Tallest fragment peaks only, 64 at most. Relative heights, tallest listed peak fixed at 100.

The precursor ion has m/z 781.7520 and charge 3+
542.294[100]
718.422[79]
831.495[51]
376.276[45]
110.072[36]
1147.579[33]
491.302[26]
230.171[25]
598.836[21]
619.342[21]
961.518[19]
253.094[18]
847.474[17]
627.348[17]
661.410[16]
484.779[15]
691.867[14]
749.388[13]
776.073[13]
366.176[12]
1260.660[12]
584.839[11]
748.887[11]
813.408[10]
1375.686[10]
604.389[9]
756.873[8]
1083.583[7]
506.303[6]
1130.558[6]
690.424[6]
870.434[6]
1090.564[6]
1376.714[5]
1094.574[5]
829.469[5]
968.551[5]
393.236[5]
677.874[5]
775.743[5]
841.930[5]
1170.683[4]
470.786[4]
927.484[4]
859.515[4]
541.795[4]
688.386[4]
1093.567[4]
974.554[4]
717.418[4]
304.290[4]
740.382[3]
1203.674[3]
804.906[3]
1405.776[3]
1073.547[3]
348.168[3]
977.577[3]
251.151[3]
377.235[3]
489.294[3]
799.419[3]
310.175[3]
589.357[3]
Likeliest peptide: (tmt)-FNQVLHDIGENEGGIDK(tmt) (prob. 99%)
Mods: a TMT 6/10/11-plex tag on the N-terminus and a TMT 6/10/11-plex tag on K17 | Chemical formula: C97[13C]8H165N25[15N]2O33 | Calculated mass: 2342.2272 Da | Error: +3.0 ppm | Source protein: 1,4-alpha-glucan branching enzyme (Gbe1, A0A0G2JTB2) | Residues whose order the peaks leave open: N2-Q3, V4-L5
Annotation:
542.294[100] = b7(2+)
718.422[79] = unknown
831.495[51] = b5
376.276[45] = y1
110.072[36] = immonium H
1147.579[33] = y9
491.302[26] = y2
230.171[25] = whole tag
598.836[21] = b8(2+)
619.342[21] = b3
961.518[19] = y7
253.094[18] = int(HD)
847.474[17] = y6
627.348[17] = b9(2+)
661.410[16] = y4
484.779[15] = b6(2+)
691.867[14] = b10(2+)
749.388[13] = b11(2+) iso1
776.073[13] = prec-NH3(3+)
366.176[12] = int(LHD)
1260.660[12] = y10
584.839[11] = unknown
748.887[11] = b11(2+)
813.408[10] = b12(2+)
1375.686[10] = y11
604.389[9] = y3
756.873[8] = y12(2+)
1083.583[7] = b7
506.303[6] = unknown
1130.558[6] = y9-NH3
690.424[6] = unknown
870.434[6] = b14(2+)
1090.564[6] = y8
1376.714[5] = unknown
1094.574[5] = unknown
829.469[5] = y6-H2O
968.551[5] = b6
393.236[5] = unknown
677.874[5] = unknown
775.743[5] = prec-H2O(3+)
841.930[5] = b13(2+)
1170.683[4] = unknown
470.786[4] = unknown
927.484[4] = unknown
859.515[4] = unknown
541.795[4] = unknown
688.386[4] = unknown
1093.567[4] = unknown
974.554[4] = unknown
717.418[4] = unknown
304.290[4] = unknown
740.382[3] = b11-NH3(2+)
1203.674[3] = unknown
804.906[3] = b12-NH3(2+)
1405.776[3] = unknown
1073.547[3] = y8-NH3
348.168[3] = unknown
977.577[3] = unknown
251.151[3] = int(LH)
377.235[3] = b1
489.294[3] = unknown
799.419[3] = unknown
310.175[3] = unknown
589.357[3] = unknown

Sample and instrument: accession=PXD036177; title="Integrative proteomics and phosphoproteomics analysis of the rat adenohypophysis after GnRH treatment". Species sampled: Rattus norvegicus. Recorded for this sample: material: adenohypophysis; multiplexed conditions: negative control and GnRH (gonadorelin) treated. The protease used was trypsin. Spectra were acquired by HCD fragmentation; the instrument was Q Exactive HF.